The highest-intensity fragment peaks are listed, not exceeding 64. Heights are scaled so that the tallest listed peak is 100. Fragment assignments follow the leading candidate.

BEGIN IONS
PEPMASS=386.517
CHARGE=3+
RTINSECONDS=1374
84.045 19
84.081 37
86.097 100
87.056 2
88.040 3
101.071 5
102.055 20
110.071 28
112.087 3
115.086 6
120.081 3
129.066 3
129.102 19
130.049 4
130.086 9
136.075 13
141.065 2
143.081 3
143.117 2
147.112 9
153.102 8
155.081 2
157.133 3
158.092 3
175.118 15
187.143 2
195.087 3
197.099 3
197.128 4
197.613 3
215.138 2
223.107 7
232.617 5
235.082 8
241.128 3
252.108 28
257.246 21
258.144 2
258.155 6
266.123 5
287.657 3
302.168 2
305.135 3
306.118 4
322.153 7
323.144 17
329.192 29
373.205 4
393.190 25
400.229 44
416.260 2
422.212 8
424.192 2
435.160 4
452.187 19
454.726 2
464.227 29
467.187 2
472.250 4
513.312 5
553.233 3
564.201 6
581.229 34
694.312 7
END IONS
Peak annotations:
84.045	immonium E-H2O
86.097	immonium L/I
87.056	a1+
102.055	immonium E
110.071	immonium H
112.087	immonium R-NH3
115.086	int(AA-CO)
143.081	int(AA)
158.092	y1-NH3+
175.118	y1+
197.099	y3++
232.617	y4++
235.082	b2-NH3+
252.108	b2+
258.155	y2-CH4SO+
305.135	b3-H2O+
306.118	b3-NH3+
322.153	y2+
323.144	b3+
329.192	y3-CH4SO+
393.190	y3+
400.229	y4-CH4SO+
424.192	a4+
435.160	b4-NH3+
452.187	b4+
464.227	y4+
467.187	int(HAEE)
513.312	y5-CH4SO+
553.233	a5+
564.201	b5-NH3+
581.229	b5+
694.312	b6+
Likeliest peptide: NHAEELAAM[Oxidation]R
Match probability: 0.99
Elemental formula: C46H76N16O17S; Calculated monoisotopic mass: 1156.5295 Da; Organism: Sparus aurata; Order taken from the database: N1-H2

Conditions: Organism(s): Sparus aurata. Sample details: material: skin mucus; treatment: hypoxia. The protease here was trypsin. Data acquired on Q Exactive.